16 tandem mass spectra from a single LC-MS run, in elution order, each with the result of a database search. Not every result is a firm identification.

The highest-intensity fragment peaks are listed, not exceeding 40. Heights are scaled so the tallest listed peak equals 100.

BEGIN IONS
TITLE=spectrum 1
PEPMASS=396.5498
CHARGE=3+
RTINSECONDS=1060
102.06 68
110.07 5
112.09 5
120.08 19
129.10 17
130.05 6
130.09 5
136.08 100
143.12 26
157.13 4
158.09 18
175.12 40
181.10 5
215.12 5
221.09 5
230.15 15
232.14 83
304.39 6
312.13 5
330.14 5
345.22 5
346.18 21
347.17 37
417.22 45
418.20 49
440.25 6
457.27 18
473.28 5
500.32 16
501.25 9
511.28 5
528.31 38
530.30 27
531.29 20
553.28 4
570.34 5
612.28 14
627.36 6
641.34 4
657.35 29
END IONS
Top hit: TKLNAELAN[Deamidated]GR
Certainty: 0.55
Other contenders: TKLNAEIAN[Deamidated]GR, 0.40
These differ only by I and L, which have the same mass.
Peak assignments (best match):
102.06	imm(E)
112.09	imm(R-NH3)
158.09	y1-NH3
175.12	y1
215.12	y2-NH3
230.15	b2
232.14	y2
330.14	y3-NH3
347.17	y3
418.20	y4
440.25	b4-NH3
457.27	b4
500.32	a5
511.28	b5-NH3
528.31	b5
531.29	y5
657.35	b6

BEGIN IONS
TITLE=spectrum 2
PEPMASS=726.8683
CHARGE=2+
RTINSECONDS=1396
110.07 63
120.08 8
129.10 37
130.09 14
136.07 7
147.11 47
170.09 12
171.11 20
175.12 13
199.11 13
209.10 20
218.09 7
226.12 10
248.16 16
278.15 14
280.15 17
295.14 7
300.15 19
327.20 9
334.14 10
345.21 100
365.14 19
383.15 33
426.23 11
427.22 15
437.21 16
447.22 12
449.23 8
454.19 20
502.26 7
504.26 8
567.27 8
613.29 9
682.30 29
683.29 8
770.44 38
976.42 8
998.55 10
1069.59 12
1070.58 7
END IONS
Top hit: NMHALDPQSIPTK with an M+1 precursor
Certainty: 0.99
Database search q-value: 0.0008; Order taken from the database: N1-H3, P7-I10
Peak assignments:
110.07	imm(H)
129.10	y1-H2O
130.09	y1-NH3
147.11	y1
171.11	internal PT-CO
199.11	internal PT
209.10	internal HA
218.09	a2
226.12	internal PQ
248.16	y2
300.15	internal ALD
327.20	y3-H2O
345.21	y3
365.14	b3-H2O
383.15	b3
426.23	internal PQSI
437.21	internal HALD
454.19	b4
567.27	b5
682.30	b6
770.44	y7
998.55	y9
1069.59	y10

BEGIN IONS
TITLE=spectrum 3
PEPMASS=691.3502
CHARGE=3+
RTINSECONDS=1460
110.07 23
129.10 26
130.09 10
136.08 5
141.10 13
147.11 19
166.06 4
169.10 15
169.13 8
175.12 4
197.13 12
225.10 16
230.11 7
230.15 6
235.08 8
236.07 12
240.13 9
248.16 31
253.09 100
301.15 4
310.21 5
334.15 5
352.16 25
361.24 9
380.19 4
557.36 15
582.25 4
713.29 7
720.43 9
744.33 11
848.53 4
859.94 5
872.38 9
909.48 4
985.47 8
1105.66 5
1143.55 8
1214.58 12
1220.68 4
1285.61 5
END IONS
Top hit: DHVTEMHDSGLKYPVITK with an M+2 precursor
Certainty: 0.99
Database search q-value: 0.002; Order taken from the database: D1-H2, T4-E5, S9-L11, P14-V15
Peak assignments:
110.07	imm(H)
129.10	y1-H2O
130.09	y1-NH3
136.08	imm(Y)
147.11	y1
169.13	internal PV-CO
197.13	internal PV
225.10	a2
230.15	y2-H2O
235.08	b2-H2O
248.16	y2
253.09	b2
310.21	internal PVI
334.15	b3-H2O
352.16	b3
361.24	y3
557.36	y5
582.25	b5
713.29	b6
720.43	y6
848.53	y7
859.94	y15(2+)
909.48	y16(2+)
1105.66	y10
1220.68	y11

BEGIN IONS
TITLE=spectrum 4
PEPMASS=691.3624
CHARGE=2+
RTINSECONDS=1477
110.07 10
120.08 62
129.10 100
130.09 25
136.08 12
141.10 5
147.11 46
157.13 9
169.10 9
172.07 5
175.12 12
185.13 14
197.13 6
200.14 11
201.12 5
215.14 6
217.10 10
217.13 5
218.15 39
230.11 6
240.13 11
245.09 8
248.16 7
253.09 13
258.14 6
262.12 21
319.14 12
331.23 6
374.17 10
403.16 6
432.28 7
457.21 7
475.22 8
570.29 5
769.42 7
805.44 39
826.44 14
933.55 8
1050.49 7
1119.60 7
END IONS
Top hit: FNGEKPFETIAK with an M+1 precursor
Certainty: 0.99
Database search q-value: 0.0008; From protein: Serine/threonine-protein phosphatase (PCOR1329_LOCUS66349, A0ABN9WG58); Protein positions: 525-536; Order taken from the database: F1-N2, E4-K5, P6-E8
Peak assignments:
120.08	imm(F)
129.10	y1-H2O
130.09	y1-NH3
147.11	y1
157.13	internal IA-CO
172.07	internal NG
185.13	internal IA
197.13	internal TI-H2O
200.14	y2-H2O
201.12	y2-NH3
215.14	internal TI
218.15	y2
240.13	internal EK-H2O
245.09	b2-NH3
258.14	internal EK
262.12	b2
319.14	b3
331.23	y3
374.17	internal PFE
432.28	y4
475.22	internal PFET
805.44	y7
1050.49	b9
1119.60	y10

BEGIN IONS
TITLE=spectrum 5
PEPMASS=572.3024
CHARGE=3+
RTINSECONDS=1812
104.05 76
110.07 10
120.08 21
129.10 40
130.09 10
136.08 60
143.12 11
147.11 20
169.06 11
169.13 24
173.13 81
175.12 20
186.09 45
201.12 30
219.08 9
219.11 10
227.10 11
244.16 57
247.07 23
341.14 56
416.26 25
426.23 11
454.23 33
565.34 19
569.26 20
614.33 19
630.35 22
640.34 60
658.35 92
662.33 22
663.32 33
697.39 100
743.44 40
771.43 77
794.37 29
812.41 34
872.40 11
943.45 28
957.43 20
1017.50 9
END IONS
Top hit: IRAESTIMDPENLPK with an M+1 precursor
Certainty: 0.90
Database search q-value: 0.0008; Order taken from the database: I1-T6, P10-L13
Peak assignments:
104.05	imm(M)
129.10	y1-H2O
130.09	y1-NH3
147.11	y1
219.08	internal MD-CO
227.10	internal PE
244.16	y2
247.07	internal MD
341.14	internal PEN
454.23	internal PENL
630.35	a6
640.34	b6-H2O
658.35	b6
697.39	y6
743.44	a7
771.43	b7
812.41	y7
943.45	y8
1017.50	b9

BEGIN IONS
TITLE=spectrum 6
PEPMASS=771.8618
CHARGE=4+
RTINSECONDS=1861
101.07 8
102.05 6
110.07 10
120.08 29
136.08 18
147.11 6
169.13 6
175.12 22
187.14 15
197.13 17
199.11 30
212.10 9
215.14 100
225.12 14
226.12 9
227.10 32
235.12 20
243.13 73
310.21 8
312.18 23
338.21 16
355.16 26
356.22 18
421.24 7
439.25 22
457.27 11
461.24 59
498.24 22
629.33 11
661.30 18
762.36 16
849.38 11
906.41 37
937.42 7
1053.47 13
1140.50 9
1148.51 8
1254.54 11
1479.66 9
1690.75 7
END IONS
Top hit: ELLTPEQYNAPHPNPQNSFGSTYGEHR with an M+1 precursor
Certainty: 0.95
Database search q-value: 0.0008; Order taken from the database: E1-L2, P5-H12, P13-N14, P15-Q16, G24-E25
Peak assignments:
101.07	imm(Q)
102.05	a1
110.07	imm(H)
120.08	imm(F)
136.08	imm(Y)
175.12	y1
199.11	internal TP
212.10	internal PN
215.14	a2
225.12	b2-H2O
226.12	internal PQ
227.10	internal PE
235.12	internal PH
243.13	b2
312.18	y2
338.21	b3-H2O
355.16	internal PEQ
356.22	b3
439.25	b4-H2O
457.27	b4
498.24	y4
661.30	y5
762.36	y6
849.38	y7
906.41	y8
1053.47	y9
1140.50	y10
1254.54	y11
1479.66	y13
1690.75	y15

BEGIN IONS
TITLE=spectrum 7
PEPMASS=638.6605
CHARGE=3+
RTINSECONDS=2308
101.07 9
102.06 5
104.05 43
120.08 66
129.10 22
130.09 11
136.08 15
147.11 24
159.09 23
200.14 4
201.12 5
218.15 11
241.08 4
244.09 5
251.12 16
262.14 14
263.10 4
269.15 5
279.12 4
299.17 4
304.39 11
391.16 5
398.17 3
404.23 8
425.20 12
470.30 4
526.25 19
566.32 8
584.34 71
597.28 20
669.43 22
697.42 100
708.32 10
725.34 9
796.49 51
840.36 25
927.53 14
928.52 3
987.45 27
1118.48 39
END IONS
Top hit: E[Methyl]K[Methyl]LANLVMFDQATYDK
Certainty: 0.90
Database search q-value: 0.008; Order taken from the database: E1-A4
Peak assignments:
101.07	imm(Q)
104.05	imm(M)
120.08	imm(F)
129.10	y1-H2O
130.09	y1-NH3
136.08	imm(Y)
147.11	y1
244.09	internal DQ
251.12	internal MF-CO
262.14	y2
263.10	internal FD
269.15	b2-NH3
279.12	internal MF
299.17	internal LAN
391.16	internal FDQ
425.20	y3
470.30	b4
526.25	y4
566.32	b5-H2O
584.34	b5
597.28	y5
669.43	a6
697.42	b6
708.32	y6-NH3
725.34	y6
796.49	b7
840.36	y7
927.53	b8
987.45	y8
1118.48	y9

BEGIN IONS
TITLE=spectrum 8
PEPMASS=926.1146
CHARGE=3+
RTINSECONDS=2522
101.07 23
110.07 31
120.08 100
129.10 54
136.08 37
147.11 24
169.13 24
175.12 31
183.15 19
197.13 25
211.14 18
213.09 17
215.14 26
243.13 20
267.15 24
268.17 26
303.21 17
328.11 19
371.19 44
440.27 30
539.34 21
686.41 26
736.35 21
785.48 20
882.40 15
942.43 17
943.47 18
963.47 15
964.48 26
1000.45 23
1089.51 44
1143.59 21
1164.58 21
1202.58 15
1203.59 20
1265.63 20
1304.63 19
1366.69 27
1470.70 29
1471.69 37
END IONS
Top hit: FFEDKGFGFITPEDGGEDVFVHRK with an M+3 precursor
Certainty: 0.90
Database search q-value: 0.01; Order taken from the database: F1-D14, G15-D18
Peak assignments:
110.07	imm(H)
120.08	imm(F)
129.10	y1-H2O
147.11	y1
267.15	a2
303.21	y2
440.27	y3
539.34	y4
686.41	y5
785.48	y6
1143.59	y10
1304.63	y23-H2O(2+)

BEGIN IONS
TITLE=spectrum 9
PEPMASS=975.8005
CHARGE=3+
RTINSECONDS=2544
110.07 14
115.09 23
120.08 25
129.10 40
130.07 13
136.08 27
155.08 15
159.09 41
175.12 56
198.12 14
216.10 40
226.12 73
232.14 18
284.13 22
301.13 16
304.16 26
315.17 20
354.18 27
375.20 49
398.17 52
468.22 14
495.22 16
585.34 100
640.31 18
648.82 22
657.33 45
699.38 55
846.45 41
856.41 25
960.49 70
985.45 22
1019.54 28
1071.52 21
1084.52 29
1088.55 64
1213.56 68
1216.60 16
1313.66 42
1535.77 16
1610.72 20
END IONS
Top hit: WGGLSFAHEVEPGEDPQQNFNPIAER with an M+1 precursor
Certainty: 0.90
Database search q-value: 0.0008; From protein: CBM20 domain-containing protein (PCOR1329_LOCUS53555, A0ABN9V0V2); Protein positions: 634-659; Order taken from the database: W1-G3, L4-H8, P12-D15, P22-I23
Peak assignments:
110.07	imm(H)
120.08	imm(F)
155.08	internal PG
159.09	imm(W)
175.12	y1
198.12	internal PQ-CO
226.12	internal PQ
284.13	internal EPG
301.13	b3
304.16	y2
315.17	internal GGLS
354.18	internal PQQ
375.20	y3
468.22	internal PQQN
495.22	internal HEVE
585.34	y5
648.82	y11-NH3(2+)
657.33	y11(2+)
699.38	y6
846.45	y7
856.41	b8
960.49	y8
985.45	b9
1071.52	y9-NH3
1084.52	b10
1088.55	y9
1213.56	b11
1216.60	y10
1313.66	y11

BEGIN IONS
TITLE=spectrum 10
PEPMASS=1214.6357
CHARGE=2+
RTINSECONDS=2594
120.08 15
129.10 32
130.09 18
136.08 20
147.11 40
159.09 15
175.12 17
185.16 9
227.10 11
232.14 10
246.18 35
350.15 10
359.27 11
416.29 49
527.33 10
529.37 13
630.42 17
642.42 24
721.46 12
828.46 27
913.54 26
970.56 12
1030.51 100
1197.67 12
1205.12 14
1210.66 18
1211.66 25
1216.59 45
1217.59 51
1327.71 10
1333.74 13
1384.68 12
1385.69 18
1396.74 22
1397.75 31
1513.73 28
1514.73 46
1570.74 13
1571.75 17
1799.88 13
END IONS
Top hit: RVSLATAESDWPAEGPETLGLVK with an M+2 precursor
Certainty: 0.99
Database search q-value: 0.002; From protein: SH3 domain-containing protein (PCOR1329_LOCUS83638, A0ABN9Y8Y5); Protein positions: 616-638; Order taken from the database: R1-A5, T6-E8, S9-D10, P12-A13, P16-E17
Peak assignments:
129.10	y1-H2O
130.09	y1-NH3
147.11	y1
159.09	imm(W)
227.10	internal PE
246.18	y2
359.27	y3
416.29	y4
527.33	b5
529.37	y5
630.42	y6
828.46	b8
913.54	y9
1030.51	b10
1205.12	precursor-NH3(2+)
1210.66	y12
1211.66	y12 isotope
1216.59	b11
1217.59	b11 isotope
1384.68	b13
1396.74	y13
1397.75	y13 isotope
1513.73	b14
1514.73	b14 isotope
1570.74	b15
1571.75	b15 isotope

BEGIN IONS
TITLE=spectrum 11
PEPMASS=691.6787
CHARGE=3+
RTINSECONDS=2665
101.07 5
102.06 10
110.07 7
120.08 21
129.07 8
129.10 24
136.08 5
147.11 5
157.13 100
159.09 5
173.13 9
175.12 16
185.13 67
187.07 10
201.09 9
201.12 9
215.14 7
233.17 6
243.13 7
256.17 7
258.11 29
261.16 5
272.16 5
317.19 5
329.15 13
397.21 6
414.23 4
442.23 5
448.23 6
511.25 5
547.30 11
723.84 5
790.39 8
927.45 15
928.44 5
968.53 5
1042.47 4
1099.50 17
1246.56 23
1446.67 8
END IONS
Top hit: ALAGEALSIFGDHQDVMAAR with an M+1 precursor
Certainty: 0.99
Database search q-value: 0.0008; From protein: Pyruvate:ferredoxin (Flavodoxin) oxidoreductase (PCOR1329_LOCUS4591, A0ABN9PS01); Protein positions: 155-174; Order taken from the database: A1-L2, G4-E5, A6-L7, S8-I9, H13-D15
Peak assignments:
101.07	imm(Q)
102.06	imm(E)
110.07	imm(H)
120.08	imm(F)
129.07	internal AG
157.13	a2
173.13	internal LS-CO
175.12	y1
185.13	b2
187.07	internal GE
201.09	internal EA
201.12	internal LS
233.17	internal IF-CO
256.17	b3
258.11	internal AGE
261.16	internal IF
272.16	internal ALS
317.19	y3
329.15	internal AGEA
414.23	a5
442.23	b5
448.23	y4
547.30	y5
723.84	y13(2+)
927.45	y8
1042.47	y9
1099.50	y10
1246.56	y11
1446.67	y13

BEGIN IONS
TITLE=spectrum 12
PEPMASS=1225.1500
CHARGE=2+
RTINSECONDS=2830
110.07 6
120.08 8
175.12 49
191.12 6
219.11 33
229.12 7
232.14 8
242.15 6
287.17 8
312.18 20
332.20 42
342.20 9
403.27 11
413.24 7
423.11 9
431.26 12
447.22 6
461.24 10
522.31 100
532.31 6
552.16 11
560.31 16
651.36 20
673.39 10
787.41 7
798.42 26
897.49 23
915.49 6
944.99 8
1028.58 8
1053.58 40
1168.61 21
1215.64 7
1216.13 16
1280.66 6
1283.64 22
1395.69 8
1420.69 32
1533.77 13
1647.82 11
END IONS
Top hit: FALVELQNLHDDGVVFEPIHR with an M+1 precursor
Certainty: 0.90
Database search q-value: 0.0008; Order taken from the database: F1-A2, G13-V14, P18-I19
Peak assignments:
110.07	imm(H)
120.08	imm(F)
175.12	y1
191.12	a2
219.11	b2
229.12	internal VE
242.15	internal LQ
312.18	y2
332.20	b3
342.20	internal LVE
403.27	a4
413.24	internal ALVE
431.26	b4
522.31	y4
532.31	a5
560.31	b5
651.36	y5
673.39	b6
798.42	y6
897.49	y7
915.49	b8
944.99	y16(2+)
1028.58	b9
1053.58	y9
1168.61	y10
1215.64	precursor-H2O(2+)
1216.13	precursor-NH3(2+)
1280.66	b11
1283.64	y11
1395.69	b12
1420.69	y12
1533.77	y13
1647.82	y14

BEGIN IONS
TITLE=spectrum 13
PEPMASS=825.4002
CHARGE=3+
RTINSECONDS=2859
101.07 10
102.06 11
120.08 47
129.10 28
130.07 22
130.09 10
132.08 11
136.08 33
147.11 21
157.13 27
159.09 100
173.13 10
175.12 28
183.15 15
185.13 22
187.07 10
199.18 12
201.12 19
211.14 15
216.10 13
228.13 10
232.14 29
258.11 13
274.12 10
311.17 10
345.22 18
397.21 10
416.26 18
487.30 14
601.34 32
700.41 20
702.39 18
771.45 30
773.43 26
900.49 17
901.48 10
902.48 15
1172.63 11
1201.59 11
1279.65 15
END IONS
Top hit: AIGSASGAN[Deamidated]GVTSQADWEAVNAALGR
Certainty: 0.85
From protein: Peridinin-chlorophyll a-binding protein (PCP, A0A2U8YM09); Protein positions: 122-147; Order taken from the database: A1-I2, G3-A15, D16-W17
Peak assignments:
101.07	imm(Q)
102.06	imm(E)
157.13	a2
159.09	imm(W)
173.13	internal VT-CO
175.12	y1
185.13	b2
187.07	internal AN[Deamidated]
201.12	internal VT
216.10	internal SQ
232.14	y2
311.17	b4-H2O
345.22	y3
416.26	y4
487.30	y5
601.34	y6
700.41	y7
771.45	y8
900.49	y9
1201.59	y11

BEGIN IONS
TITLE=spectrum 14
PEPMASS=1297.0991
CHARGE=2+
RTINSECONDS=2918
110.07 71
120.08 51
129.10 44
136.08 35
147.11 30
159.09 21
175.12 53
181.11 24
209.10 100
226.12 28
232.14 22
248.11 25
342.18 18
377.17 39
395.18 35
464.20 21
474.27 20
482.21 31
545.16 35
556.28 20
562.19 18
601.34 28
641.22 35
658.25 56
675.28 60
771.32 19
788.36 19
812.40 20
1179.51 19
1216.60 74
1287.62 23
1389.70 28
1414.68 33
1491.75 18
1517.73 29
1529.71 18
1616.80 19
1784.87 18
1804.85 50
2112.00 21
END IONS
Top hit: HAWSPDDAALDAQE[Methyl]ATSSAVYAFR
Certainty: 0.35
Peak assignments:
110.07	imm(H)
120.08	imm(F)
136.08	imm(Y)
159.09	imm(W)
175.12	y1
181.11	a2
209.10	b2
377.17	b3-H2O
395.18	b3
464.20	b4-H2O
482.21	b4
556.28	y4
1179.51	b11
1414.68	y13
1529.71	y14
1784.87	y17
2112.00	y20

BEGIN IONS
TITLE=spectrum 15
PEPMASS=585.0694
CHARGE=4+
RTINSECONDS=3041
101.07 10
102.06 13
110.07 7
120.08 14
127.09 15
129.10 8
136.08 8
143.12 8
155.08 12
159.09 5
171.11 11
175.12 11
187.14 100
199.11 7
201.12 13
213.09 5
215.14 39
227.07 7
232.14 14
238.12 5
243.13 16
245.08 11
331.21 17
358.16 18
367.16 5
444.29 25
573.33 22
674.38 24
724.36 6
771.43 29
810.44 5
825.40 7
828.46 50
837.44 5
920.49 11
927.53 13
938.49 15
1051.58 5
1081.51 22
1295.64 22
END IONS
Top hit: TLTAVHDSILEDIVGPTEIVGR with an M+2 precursor
Certainty: 0.99
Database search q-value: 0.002; From protein: 40S ribosomal protein S7 (PCOR1329_LOCUS21439, A0ABN9RNP8); Protein positions: 142-163; Order taken from the database: T1-L2, T3-S8, E11-D12
Peak assignments:
102.06	imm(E)
110.07	imm(H)
127.09	internal GP-CO
143.12	internal AV-CO
155.08	internal GP
171.11	internal AV
175.12	y1
187.14	a2
199.11	internal PT
201.12	internal SI
215.14	b2
227.07	internal ED-H2O
232.14	y2
243.13	internal LE
245.08	internal ED
331.21	y3
358.16	internal LED
444.29	y4
573.33	y5
674.38	y6
771.43	y7
810.44	y8-H2O
825.40	b8
828.46	y8
920.49	b9-H2O
927.53	y9
938.49	b9
1051.58	b10
1295.64	b12

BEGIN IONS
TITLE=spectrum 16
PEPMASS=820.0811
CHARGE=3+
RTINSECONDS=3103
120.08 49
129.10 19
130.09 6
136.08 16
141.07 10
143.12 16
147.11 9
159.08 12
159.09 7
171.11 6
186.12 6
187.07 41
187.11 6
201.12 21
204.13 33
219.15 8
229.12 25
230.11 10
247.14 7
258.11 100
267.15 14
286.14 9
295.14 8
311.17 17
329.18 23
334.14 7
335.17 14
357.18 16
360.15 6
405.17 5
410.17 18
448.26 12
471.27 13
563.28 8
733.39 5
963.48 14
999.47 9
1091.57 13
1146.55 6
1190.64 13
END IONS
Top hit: ADAVFFDVDSTVVKTEGIDLMGK with an M+1 precursor
Certainty: 0.99
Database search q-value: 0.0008; Order taken from the database: A1-D2, F5-V12, T15-E16, G17-I18
Peak assignments:
120.08	imm(F)
129.10	y1-H2O
130.09	y1-NH3
143.12	internal AV-CO
147.11	y1
159.08	a2
171.11	internal AV
186.12	y2-H2O
187.07	b2
187.11	y2-NH3
201.12	internal TV
204.13	y2
219.15	internal VF-CO
229.12	internal ID
230.11	a3
247.14	internal VF
258.11	b3
267.15	internal FF-CO
286.14	internal DAV
295.14	internal FF
329.18	a4
335.17	y3
357.18	b4
410.17	internal FFD
448.26	y4
563.28	y5
733.39	y7
963.48	y9
1091.57	y10
1190.64	y11

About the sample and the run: The origin of the sample is Prorocentrum donghaiense. Sample details: material: cells (field phytoplankton); setting: coastal sea, dinoflagellate bloom area; extract: tryptic peptides, high-pH reversed-phase fraction. Digestion of the proteins employed trypsin. Fragmentation: HCD; instrument: Q Exactive HF.